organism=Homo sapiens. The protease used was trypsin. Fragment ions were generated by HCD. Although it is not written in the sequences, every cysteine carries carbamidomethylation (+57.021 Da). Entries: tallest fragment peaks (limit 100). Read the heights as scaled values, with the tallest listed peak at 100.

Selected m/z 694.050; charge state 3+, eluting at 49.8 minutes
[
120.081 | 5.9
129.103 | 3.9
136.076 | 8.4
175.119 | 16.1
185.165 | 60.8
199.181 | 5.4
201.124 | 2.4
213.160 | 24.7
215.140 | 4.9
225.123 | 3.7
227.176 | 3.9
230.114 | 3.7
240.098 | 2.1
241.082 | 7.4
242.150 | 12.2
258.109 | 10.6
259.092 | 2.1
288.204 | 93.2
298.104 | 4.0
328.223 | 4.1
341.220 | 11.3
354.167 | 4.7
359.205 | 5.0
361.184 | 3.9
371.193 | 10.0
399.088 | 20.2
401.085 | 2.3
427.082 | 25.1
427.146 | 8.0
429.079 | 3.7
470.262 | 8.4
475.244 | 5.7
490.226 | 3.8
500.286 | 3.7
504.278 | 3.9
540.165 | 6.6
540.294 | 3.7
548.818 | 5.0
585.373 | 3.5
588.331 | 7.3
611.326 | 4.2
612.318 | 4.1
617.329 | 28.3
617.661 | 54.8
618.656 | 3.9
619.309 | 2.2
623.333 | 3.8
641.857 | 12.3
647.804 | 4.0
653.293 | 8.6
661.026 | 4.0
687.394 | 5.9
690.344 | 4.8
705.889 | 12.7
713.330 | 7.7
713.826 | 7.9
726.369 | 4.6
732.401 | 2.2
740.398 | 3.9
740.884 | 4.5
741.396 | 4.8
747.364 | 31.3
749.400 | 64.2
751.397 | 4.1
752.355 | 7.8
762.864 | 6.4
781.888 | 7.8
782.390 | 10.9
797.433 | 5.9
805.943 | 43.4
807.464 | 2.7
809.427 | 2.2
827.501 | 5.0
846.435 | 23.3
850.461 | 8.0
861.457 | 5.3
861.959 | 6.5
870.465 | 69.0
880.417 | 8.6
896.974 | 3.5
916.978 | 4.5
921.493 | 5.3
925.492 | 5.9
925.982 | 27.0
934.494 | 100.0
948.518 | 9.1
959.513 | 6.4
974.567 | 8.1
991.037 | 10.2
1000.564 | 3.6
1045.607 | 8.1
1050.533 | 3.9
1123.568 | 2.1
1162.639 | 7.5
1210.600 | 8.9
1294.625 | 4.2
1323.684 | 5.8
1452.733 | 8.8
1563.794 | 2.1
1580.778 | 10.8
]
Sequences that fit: {"VLQELSQWTVRSIHDLR": 0.99}
Mods: none
Molecular formula: C92H150N28O27
Monoisotopic mass: 2079.1225 Da
Backbone bonds with an ion: 11 of 16
Protein match: Ciliary neurotrophic factor (CNTF, P26441)
Species: Homo sapiens
Observed mass: 2079.128 Da
Residues whose order the peaks leave open: T9-I13, H14-D15
Fragment matches: 934.494 y15^2+, 288.204 y2, 870.465 y14^2+, 749.400 y12^2+, 185.165 a2, 805.943 y13^2+, 925.982 y15-NH3^2+, 213.160 b2, 175.119 y1, 705.889 y11^2+, 641.857 y10^2+, 242.150 int. LQ, 341.220 b3, 258.109 int. QE, 991.037 y16^2+, 371.193 int. LQE, 470.262 b4, 861.959 y14-NH3^2+, 797.433 y13-NH3^2+, 925.492 y15-H2O^2+, 861.457 y14-H2O^2+, 548.818 y9^2+, 740.884 y12-NH3^2+, 661.026 y16^3+, 623.333 y15^3+, 230.114 int. QE-CO, 540.294 y4, 896.974 b15^2+, 201.124 int. LS, 240.098 int. QE-H2O